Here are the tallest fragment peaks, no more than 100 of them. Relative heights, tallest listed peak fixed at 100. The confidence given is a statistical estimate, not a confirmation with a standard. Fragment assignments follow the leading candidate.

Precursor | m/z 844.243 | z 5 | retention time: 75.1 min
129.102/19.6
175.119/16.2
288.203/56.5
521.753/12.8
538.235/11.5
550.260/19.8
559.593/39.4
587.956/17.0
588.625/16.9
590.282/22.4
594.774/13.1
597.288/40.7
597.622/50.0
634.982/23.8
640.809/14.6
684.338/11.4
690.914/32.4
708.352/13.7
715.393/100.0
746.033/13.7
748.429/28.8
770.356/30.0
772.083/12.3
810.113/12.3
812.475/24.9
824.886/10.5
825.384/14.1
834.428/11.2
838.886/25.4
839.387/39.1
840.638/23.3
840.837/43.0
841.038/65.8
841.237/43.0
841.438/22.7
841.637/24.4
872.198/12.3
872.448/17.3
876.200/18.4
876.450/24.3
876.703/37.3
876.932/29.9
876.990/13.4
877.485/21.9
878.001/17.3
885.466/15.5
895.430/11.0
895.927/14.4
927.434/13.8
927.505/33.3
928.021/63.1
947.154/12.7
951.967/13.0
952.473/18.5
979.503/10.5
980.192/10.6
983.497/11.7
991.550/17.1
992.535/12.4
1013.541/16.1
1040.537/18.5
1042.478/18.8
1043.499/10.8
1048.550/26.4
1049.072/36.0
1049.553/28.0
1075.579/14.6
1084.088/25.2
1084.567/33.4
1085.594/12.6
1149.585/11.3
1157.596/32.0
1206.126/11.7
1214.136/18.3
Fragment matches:
175.119  y1 +R
288.203  y2 +L
885.466  y7
690.914  y11^2
748.429  y12^2 +D
812.475  y13^2 +K
876.990  y14^2 +E
991.550  y16^2 +QT
1084.088  y18^2 +AN
772.083  y19^3 +F
715.393  b6
521.753  b9^2 +PDD
590.282  b10^2 +H
640.809  b11^2 +T
770.356  b13^2 +VC[Carbamidomethyl]
838.886  b14^2 +H
559.593  b14^3
895.430  b15^2 +L
597.288  b15^3
951.967  b16^2 +L
634.982  b16^3
1075.579  y18-17^2
840.638  p-17^5
597.622  b15^3 isotope
839.387  b14^2 isotope
840.837  p-17^5 isotope
841.038  p-17^5 2nd isotope
841.237  p-17^5 3rd isotope
877.485  y14^2 isotope
895.927  b15^2 isotope
952.473  b16^2 isotope
Best hit: RAIMKDPDDHTVC[Carbamidomethyl]HLLFANQTEKDILLRPELEELR selected as M+1 [good]
Modified residues: carbamidomethylation on C13
Molecular formula: C183H299N53O57S2
Theoretical neutral mass: 4215.1569 Da
Matched intensity: 52%
Bonds covered: 17 of 34
Protein match: NADH-cytochrome b5 reductase 3 (CYB5R3, P00387)
Organism: Homo sapiens

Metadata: The sample was obtained from Homo sapiens. Experimental condition: clinical group: histologically normal; time: fetal; material: liver; extract: basic reversed-phase peptide fractionation; method: basic reversed-phase fractionation, LTQ Orbitrap Elite; fraction: 30. Fragmentation method: HCD.